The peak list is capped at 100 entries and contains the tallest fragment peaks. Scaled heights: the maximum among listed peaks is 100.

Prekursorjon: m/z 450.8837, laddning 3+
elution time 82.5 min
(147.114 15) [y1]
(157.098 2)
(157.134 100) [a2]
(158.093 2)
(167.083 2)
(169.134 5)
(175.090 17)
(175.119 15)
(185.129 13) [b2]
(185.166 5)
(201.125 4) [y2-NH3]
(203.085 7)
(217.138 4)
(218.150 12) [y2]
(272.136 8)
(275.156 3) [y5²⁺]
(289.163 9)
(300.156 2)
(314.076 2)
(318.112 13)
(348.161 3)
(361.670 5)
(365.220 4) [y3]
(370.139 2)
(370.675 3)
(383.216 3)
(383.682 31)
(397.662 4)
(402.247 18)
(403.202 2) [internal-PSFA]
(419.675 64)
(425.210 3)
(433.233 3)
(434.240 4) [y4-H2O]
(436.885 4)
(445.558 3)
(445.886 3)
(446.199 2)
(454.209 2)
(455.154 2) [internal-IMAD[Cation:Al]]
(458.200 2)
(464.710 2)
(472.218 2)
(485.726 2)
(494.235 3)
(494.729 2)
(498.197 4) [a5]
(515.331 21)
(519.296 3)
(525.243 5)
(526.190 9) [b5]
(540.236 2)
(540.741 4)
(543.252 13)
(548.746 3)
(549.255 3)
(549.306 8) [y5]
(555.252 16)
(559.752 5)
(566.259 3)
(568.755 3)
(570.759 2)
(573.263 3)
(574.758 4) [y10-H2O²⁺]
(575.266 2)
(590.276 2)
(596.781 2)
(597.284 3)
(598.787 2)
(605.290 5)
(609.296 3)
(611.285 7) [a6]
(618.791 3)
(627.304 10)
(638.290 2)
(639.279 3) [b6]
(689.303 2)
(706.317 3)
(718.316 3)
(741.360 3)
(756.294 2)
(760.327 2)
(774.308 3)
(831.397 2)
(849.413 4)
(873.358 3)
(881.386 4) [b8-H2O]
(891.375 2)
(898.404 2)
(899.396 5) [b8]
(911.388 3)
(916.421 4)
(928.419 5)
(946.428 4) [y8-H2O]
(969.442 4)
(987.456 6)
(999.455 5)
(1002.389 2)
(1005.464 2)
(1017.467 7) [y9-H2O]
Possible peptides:
#1 AIMADLYPSFAK with an aluminium ion in place of three protons (+23.958 Da) (unlocalised): 90%
Precursor neutral mass: 1349.629 Da

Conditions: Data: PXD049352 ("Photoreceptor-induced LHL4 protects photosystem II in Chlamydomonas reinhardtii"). Origin (species): Chlamydomonas reinhardtii. Mildly lysed cells crosslinked with DMTMM, thylakoids purified and separated by BN-PAGE; LHL4 bands excised, re-crosslinked, in-gel digested; 180 min LC gradient, Orbitrap Exploris 480, stepped HCD, charge 3-8. Enzyme used for proteolysis: trypsin. Run on Orbitrap Exploris 480.